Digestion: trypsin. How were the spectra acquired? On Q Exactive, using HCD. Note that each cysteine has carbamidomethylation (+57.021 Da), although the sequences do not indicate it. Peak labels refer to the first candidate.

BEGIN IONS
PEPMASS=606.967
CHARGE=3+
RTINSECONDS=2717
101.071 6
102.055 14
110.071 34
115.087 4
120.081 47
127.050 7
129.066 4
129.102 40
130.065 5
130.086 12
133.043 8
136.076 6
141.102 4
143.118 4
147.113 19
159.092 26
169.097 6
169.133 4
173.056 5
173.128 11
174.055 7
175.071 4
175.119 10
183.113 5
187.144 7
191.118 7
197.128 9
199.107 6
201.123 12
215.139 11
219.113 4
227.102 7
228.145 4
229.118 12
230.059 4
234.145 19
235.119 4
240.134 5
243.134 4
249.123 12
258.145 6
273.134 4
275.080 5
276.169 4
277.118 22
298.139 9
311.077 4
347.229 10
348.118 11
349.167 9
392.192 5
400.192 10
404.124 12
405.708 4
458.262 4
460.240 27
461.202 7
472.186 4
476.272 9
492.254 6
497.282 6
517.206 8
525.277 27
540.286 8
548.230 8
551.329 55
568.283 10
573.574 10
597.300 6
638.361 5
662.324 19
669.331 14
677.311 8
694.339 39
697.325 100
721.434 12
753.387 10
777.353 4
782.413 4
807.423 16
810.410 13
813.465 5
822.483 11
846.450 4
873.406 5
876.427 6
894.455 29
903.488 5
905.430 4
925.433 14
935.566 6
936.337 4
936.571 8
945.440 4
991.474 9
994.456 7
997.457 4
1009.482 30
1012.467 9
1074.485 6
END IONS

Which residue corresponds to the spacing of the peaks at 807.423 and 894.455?
For a gap of 87.032, the match is serine (S), with residue mass 87.032.

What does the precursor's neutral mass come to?
Neutral mass: 1817.879 Da; formula: (m/z − 1.00728) × 3.

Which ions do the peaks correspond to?
y1: 147.113
y2: 234.145
y3: 347.229
y4: 476.272
y5: 694.339
y6: 807.423
y7: 894.455
y8: 1009.482
b2: 173.056
b4: 400.192
b5 2+: 249.123
b6: 568.283
b7: 697.325
b7 2+: 349.167
b8: 810.410
b8 2+: 405.708
b9: 925.433
b10: 1012.467
y1-H2O: 129.102
y1-NH3: 130.086
y4-H2O: 458.262
y5-NH3: 677.311
y8-H2O: 991.474
b10-H2O: 994.456
a6: 540.286
a7: 669.331
a8: 782.413
internal-PAE: 298.139
internal-LW(diox)E: 461.202
internal-SLW(diox)E: 548.230
immonium E: 102.055
immonium W: 159.092

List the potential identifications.
GDARPAEIDSLW(diox)EISK [high, 90%]

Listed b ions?
b2, b4, b5, b6, b7, b8, b9 and b10.

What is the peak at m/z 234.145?
What appears at m/z 234.145 is y2, namely the last 2 residues (SK), charge 1+.